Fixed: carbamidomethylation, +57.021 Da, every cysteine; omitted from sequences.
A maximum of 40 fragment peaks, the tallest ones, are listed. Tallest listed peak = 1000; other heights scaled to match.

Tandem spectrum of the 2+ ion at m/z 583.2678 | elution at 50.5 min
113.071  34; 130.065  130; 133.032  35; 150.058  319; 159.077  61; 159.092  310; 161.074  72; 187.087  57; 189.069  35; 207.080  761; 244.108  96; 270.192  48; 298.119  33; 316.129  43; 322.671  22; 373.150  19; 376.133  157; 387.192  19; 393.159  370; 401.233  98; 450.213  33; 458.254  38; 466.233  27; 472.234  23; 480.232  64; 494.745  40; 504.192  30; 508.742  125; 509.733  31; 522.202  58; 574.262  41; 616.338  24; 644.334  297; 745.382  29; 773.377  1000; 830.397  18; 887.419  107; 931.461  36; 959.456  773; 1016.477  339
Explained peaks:
150.058	y1
159.092	immonium W
189.069	y2-18
207.080	y2
244.108	int(GW)
270.192	b2
298.119	int(WE-18)
316.129	int(WE)
322.671	b5^2
373.150	int(GWE)
387.192	b6^2
393.159	y3
401.233	b3
458.254	b4
480.232	b7^2
504.192	y4-18
508.742	b8^2
522.202	y4
574.262	precursor-18^2
616.338	a5
644.334	b5
745.382	a6
773.377	b6
931.461	a7
959.456	b7
1016.477	b8
Candidate peptides:
- RLMGWEWGM (99%)
PTMs: none | Formula: C53H76N14O12S2 | Calculated mass: 1164.5209 Da | Share of listed intensity explained: 86% | Backbone bonds with an ion: 7 of 8

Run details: Sample details: run type: standard. Fragmentation was done with HCD. The peptides are synthetic standards.